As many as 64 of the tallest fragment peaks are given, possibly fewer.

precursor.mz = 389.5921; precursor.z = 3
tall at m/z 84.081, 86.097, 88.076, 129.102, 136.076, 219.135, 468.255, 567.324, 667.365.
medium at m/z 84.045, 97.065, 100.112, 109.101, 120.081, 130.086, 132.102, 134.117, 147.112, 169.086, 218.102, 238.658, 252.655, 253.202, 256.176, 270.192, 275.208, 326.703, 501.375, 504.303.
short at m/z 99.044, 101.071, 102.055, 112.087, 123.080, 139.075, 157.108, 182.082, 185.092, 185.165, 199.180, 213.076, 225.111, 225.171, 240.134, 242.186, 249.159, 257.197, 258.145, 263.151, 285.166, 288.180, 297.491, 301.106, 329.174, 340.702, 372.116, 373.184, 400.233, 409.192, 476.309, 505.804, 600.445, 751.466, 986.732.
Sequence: RVPDVVLIKK (confidence 99%)
Formula: C54H99N15O13; Theoretical neutral mass: 1165.7547 Da; Bonds covered: 6 of 9; Residues the ladder does not order: R1-V2, P3-D4
Peaks accounted for: {"y1": 147.112, "y2": 275.208, "y4": 501.375, "y5": 600.445, "b2": 256.176, "b4": 468.255, "b5": 567.324, "y1-H2O": 129.102, "y1-NH3": 130.086, "y2-H2O": 257.197, "b2-NH3++": 120.081, "immonium K-NH3": 84.081, "immonium L/I": 86.097, "immonium R-NH3": 112.087}

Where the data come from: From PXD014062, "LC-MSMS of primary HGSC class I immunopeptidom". Source organism: Homo sapiens. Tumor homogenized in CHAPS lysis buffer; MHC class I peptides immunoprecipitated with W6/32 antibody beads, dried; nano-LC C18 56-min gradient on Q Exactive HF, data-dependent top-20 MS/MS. Sample details: material: ovarian tumor tissue; clinical group: high-grade serous ovarian carcinoma; extract: MHC class I immunoprecipitated peptides (W6/32). The peptides were measured without protease digestion. The instrument used was Q Exactive HF.